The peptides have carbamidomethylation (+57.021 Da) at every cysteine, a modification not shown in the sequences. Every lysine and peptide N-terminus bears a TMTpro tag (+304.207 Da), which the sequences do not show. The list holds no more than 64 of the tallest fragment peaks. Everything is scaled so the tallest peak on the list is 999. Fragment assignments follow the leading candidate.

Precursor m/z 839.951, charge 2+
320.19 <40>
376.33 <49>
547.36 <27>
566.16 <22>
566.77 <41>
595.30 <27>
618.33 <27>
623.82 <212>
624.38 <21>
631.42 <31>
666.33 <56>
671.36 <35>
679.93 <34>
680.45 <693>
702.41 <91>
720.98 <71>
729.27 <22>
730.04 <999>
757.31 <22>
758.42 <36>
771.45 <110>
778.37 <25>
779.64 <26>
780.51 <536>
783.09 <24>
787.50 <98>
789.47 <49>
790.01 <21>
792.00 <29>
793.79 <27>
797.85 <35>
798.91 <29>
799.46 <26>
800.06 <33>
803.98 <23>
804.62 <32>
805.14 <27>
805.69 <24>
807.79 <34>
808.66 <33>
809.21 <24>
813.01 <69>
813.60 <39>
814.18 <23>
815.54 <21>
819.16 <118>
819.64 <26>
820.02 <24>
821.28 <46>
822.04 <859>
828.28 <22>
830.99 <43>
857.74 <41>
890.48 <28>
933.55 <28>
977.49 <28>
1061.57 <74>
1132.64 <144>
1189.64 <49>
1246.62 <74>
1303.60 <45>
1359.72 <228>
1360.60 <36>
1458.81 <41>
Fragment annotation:
m/z 320.19: y3 +VTT
m/z 547.36: y6 +GGI
m/z 618.33: y7 +A
m/z 890.48: y10 +GSQ
m/z 977.49: y11 +S
m/z 1303.60: y15
m/z 376.33: b1 +A
m/z 631.42: b4 +GPT
m/z 702.41: b5 +A
m/z 789.47: b6 +S
m/z 933.55: b8 +GS
m/z 1061.57: b9 +Q
m/z 1132.64: b10 +A
m/z 1189.64: b11 +G
m/z 1359.72: b13 +GI
m/z 1458.81: b14 +V
m/z 815.54: y9-H2O
m/z 771.45: b6-H2O
m/z 830.99: precursor-H2O++
m/z 1360.60: b13 isotope
Best candidate: AGPTASGSQAGGIVTT
P(correct): 0.99
Calculated mass: 1677.8858 Da
Matched intensity: 20%
Bond coverage: 10 of 15
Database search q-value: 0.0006
Protein: Large ribosomal subunit protein uL24 (rplX, A0A291QEB9)
Location: 47-62
Measured neutral mass: 1677.887 Da

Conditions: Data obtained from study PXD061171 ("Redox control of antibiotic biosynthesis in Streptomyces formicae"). Derived from Streptomyces formicae. Sample conditions: material: whole-cell biomass; medium: SFM agar; time: 5 days growth. Protease: trypsin. Acquisition details: instrument Orbitrap Eclipse, fragmentation CID. MS2 resolution: low (0.5 m/z tolerance).